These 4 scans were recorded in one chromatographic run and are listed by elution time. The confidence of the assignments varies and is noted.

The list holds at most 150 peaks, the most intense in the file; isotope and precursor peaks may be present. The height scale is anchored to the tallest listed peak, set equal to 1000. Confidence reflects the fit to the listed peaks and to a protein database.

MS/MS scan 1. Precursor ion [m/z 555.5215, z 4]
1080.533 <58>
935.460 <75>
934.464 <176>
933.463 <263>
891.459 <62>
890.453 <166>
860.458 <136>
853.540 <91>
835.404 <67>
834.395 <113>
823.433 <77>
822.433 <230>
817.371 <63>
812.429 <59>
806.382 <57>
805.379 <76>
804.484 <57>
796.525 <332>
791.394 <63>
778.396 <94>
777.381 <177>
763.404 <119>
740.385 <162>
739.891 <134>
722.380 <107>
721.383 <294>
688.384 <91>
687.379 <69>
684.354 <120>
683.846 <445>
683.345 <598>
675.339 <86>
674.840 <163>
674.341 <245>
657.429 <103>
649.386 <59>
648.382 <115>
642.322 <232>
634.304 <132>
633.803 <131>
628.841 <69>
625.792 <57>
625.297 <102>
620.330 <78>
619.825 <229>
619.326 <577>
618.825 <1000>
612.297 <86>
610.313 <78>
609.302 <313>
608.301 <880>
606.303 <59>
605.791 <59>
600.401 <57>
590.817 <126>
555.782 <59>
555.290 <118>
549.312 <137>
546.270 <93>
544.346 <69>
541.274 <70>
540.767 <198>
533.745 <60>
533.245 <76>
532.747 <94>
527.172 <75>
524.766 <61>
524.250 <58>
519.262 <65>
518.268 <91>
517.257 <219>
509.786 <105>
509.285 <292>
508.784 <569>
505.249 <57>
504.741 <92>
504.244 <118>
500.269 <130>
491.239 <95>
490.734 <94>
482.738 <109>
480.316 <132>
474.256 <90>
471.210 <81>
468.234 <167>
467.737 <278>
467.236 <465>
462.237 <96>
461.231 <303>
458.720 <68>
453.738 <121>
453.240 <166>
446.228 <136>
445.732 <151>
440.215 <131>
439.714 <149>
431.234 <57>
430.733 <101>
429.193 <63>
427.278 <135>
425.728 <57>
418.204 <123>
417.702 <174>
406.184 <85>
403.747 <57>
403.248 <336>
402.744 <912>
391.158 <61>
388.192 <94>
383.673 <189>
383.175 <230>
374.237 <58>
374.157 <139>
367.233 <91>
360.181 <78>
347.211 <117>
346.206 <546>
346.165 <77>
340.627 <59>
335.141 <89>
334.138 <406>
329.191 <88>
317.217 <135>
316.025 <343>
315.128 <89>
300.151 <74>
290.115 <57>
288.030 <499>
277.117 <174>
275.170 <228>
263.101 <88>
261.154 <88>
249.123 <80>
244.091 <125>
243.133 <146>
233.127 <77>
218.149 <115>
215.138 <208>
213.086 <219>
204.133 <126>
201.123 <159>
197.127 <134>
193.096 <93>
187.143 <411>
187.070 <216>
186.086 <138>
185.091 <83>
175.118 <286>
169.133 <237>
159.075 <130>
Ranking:
1. [+43.0058]-KHHAPYGVFEGMTIFDAGAK, leaning, 80%
2. another sequence or form, doubtful, 20%
What each peak is: 201.123: y2-NH3; 218.149: y2; 244.091: DAG internal; 275.170: y3; 290.115: GMT internal; 315.128: DAGA internal; 334.138: FEG internal; 335.141: FEG internal 13C; 346.206: y4; 347.211: y4 13C; 391.158: FDAG internal; 417.702: b7++; 418.204: b7++ 13C; 429.193: b3-NH3; 446.228: b3; 458.720: b8-NH3++; 461.231: y5; 462.237: y5 13C; 467.236: b8++; 467.737: b8++ 13C; 517.257: b4; 540.767: b9++; 541.274: b9++ 13C; 608.301: y6; 609.302: y6 13C; 625.297: b16+++; 633.803: b11++; 634.304: b11++ 13C; 721.383: y7; 777.381: b6; 817.371: b7-NH3; 822.433: y8; 823.433: y8 13C; 834.395: b7; 835.404: b7 13C; 933.463: b8; 934.464: b8 13C; 935.460: b8 13C2; 1080.533: b9

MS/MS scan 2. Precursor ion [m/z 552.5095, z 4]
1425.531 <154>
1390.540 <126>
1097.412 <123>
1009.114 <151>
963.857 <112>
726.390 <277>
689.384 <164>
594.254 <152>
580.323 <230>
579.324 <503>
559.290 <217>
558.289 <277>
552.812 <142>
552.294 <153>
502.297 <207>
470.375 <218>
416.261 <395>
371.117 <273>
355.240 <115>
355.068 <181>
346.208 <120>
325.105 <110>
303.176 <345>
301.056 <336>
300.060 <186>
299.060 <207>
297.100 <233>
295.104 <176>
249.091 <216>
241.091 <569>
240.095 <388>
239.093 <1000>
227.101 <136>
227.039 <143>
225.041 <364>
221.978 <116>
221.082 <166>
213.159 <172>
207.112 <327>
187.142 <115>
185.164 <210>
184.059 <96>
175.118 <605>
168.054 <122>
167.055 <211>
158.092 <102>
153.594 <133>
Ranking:
1. M[+15.9949]TGSSLPEHETFFFYLQR isolated at M+1, fairly confident, 90%
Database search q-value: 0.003
What each peak is: 158.092: y1-NH3; 175.118: y1; 249.091: b2; 303.176: y2; 416.261: y3; 579.324: y4; 580.323: y4 13C; 594.254: PEHET internal; 726.390: y5

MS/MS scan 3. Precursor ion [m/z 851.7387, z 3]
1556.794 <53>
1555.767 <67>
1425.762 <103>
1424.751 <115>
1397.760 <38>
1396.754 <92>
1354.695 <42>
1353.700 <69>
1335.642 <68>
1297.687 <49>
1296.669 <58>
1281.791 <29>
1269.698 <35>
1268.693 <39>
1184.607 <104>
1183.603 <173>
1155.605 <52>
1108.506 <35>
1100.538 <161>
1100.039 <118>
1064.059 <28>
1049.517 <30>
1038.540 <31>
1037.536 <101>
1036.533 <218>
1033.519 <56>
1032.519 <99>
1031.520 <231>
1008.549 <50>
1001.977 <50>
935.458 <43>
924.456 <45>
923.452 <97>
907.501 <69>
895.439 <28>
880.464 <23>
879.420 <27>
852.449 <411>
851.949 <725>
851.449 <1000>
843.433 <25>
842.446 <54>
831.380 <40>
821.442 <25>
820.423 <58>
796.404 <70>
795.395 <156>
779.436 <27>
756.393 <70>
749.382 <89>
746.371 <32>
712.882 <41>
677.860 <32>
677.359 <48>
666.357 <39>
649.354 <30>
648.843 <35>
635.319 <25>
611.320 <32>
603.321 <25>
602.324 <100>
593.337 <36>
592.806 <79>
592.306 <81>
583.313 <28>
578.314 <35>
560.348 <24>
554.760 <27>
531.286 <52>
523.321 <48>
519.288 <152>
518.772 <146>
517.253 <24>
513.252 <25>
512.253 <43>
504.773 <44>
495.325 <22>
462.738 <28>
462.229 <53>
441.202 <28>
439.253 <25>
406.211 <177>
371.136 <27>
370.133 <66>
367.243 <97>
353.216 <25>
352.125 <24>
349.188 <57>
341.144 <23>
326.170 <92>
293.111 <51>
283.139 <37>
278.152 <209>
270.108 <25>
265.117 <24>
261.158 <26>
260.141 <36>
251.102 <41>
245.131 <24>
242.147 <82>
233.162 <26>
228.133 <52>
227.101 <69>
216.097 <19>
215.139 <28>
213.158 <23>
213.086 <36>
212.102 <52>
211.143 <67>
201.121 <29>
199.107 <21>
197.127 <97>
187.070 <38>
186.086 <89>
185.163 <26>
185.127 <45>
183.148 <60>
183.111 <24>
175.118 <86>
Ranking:
1. ITMPEVWVYESADPNAFATGPTR isolated at M+1, fairly confident, 90%
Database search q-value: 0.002
What each peak is: 175.118: y1; 197.127: b2-H2O; 215.139: b2; 531.286: y5; 602.324: y6; 749.382: y7; 820.423: y8; 1031.520: y10; 1032.519: y10 13C; 1033.519: y10 13C2; 1335.642: b11

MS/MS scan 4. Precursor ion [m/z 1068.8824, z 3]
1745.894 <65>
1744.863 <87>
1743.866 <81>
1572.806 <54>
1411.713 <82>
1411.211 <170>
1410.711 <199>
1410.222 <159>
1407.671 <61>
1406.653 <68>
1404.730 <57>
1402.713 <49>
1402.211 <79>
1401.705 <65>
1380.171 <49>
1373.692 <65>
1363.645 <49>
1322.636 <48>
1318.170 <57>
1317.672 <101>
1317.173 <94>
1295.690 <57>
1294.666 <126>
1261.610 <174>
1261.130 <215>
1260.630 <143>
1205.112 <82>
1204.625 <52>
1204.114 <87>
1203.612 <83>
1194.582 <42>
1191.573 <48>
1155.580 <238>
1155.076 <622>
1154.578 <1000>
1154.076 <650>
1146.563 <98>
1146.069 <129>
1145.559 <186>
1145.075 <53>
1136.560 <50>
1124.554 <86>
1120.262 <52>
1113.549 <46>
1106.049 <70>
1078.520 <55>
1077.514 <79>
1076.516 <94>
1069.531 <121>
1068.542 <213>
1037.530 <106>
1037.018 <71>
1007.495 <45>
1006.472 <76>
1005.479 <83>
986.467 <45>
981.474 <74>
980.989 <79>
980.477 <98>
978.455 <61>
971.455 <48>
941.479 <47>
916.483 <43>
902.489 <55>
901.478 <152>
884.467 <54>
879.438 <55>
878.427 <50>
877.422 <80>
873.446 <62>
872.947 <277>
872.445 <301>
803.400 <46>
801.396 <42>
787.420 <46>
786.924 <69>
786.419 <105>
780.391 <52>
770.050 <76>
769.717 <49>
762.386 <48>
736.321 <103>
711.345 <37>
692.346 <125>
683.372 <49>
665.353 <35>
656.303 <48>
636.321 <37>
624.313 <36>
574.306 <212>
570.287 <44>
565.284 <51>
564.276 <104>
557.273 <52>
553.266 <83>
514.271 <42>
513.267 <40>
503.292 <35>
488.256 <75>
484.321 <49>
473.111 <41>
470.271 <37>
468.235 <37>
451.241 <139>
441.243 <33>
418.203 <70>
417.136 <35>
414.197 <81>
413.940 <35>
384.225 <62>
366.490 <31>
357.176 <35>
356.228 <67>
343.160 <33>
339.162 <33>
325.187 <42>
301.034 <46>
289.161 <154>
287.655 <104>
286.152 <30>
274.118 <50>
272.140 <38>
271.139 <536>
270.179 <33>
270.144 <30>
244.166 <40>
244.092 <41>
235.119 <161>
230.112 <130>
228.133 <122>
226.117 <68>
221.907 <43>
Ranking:
1. GVNIGEINVPHLTDGDIESLLDVLDRENR isolated at M+2, confident, 99%
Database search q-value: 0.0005
What each peak is: 228.133: NI internal; 235.119: PH internal; 244.092: EN internal; 271.139: b3; 272.140: b3 13C; 286.152: RE internal; 287.655: y4++; 289.161: y2; 339.162: EIN-H2O internal; 356.228: a4; 357.176: EIN internal; 384.225: b4; 414.197: NIGE internal; 418.203: y3; 441.243: b5; 451.241: y7++; 553.266: b6-NH3; 557.273: y4-NH3; 564.276: PHLTD internal; 565.284: PHLTD internal 13C; 570.287: b6; 574.306: y4; 665.353: y11++; 683.372: b7; 780.391: b8-NH3; 786.419: y13++; 786.924: y13++ 13C; 787.420: y13++ 13C2; 872.445: y15++; 872.947: y15++ 13C; 873.446: y15++ 13C2; 884.467: y7-NH3; 901.478: y7; 902.489: y7 13C; 980.477: y17++; 1037.018: y18++; 1037.530: b20++; 1113.549: b11-NH3; 1145.075: y20-H2O++; 1145.559: y20-NH3++; 1146.069: y20-NH3++ 13C; 1146.563: y20-NH3++ 13C2; 1154.076: y20++; 1154.578: y20++ 13C; 1155.076: y20++ 13C2; 1155.580: y20++ 13C3; 1203.612: y21++; 1204.114: y21++ 13C; 1204.625: y21++ 13C2; 1260.630: y22++; 1261.130: y22++ 13C; 1317.173: y23++; 1317.672: y23++ 13C; 1318.170: y23++ 13C2; 1401.705: y25-NH3++; 1402.211: y25-NH3++ 13C; 1402.713: y25-NH3++ 13C2; 1410.222: y25++; 1743.866: y15; 1744.863: y15 13C

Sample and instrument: Organism: Nitrospira moscoviensis. Sample details: run type: fraction series; strain: M-1; genome: NZ_CP011801.1; material: cells; medium: NOB mineral salts medium with nitrite; setting: membrane bioreactor, steady state; extract: soluble protein fraction, high pH reversed-phase fractionated; fraction: high pH fraction 6. Proteins were cut into peptides with trypsin. Acquired on Q Exactive.